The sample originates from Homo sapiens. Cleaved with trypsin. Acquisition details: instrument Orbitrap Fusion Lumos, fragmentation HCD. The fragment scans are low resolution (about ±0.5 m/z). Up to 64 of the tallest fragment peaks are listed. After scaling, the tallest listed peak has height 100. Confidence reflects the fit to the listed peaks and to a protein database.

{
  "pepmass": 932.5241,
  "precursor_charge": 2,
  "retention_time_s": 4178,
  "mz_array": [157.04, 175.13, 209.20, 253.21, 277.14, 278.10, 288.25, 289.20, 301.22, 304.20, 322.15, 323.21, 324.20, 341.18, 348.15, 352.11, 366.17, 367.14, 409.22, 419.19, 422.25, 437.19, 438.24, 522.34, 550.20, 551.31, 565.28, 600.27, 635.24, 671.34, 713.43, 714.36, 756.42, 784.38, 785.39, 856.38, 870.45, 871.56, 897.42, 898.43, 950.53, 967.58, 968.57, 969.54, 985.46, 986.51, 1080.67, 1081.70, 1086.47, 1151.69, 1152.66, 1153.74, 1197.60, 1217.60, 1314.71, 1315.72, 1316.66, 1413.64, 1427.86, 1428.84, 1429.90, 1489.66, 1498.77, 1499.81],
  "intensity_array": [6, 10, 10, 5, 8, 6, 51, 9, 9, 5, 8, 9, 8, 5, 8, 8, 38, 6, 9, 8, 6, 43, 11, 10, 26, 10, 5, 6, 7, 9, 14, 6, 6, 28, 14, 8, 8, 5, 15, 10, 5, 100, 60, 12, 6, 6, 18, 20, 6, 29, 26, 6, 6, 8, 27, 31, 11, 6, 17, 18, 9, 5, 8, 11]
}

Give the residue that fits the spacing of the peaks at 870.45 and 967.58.
Between the peaks lies a gap of 97.13, matching proline (P), for which the residue mass is 97.05.

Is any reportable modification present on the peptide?
No, nothing to report.

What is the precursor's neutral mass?
The expression (m/z − 1.00728) × 2 evaluates to 1863.034 Da.

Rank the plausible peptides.
LDHALYALPGPTIVDLR, probability 99%

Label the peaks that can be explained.
175.13 (y1 +R), 288.25 (y2 +L), 870.45 (y8), 967.58 (y9 +P), 1080.67 (y10 +L), 1151.69 (y11 +A), 1314.71 (y12 +Y), 1427.86 (y13 +L), 1498.77 (y14 +A), 366.17 (b3 +LDH), 437.19 (b4 +A), 550.20 (b5 +L), 713.43 (b6 +Y), 784.38 (b7 +A), 897.42 (b8 +L), 157.04 (y1-H2O), 950.53 (y9-NH3), 348.15 (b3-H2O), 419.19 (b4-H2O), 409.22 (a4), 522.34 (a5), 756.42 (a7), 367.14 (b3 isotope), 438.24 (b4 isotope), 551.31 (b5 isotope), 785.39 (b7 isotope), 871.56 (y8 isotope), 898.43 (b8 isotope), 968.57 (y9 isotope), 1152.66 (y11 isotope), 1428.84 (y13 isotope)

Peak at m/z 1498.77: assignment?
The m/z 1498.77 peak is y14, meaning the last 14 residues (ALYALPGPTIVDLR), charge 1+.

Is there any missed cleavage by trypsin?
Zero missed sites.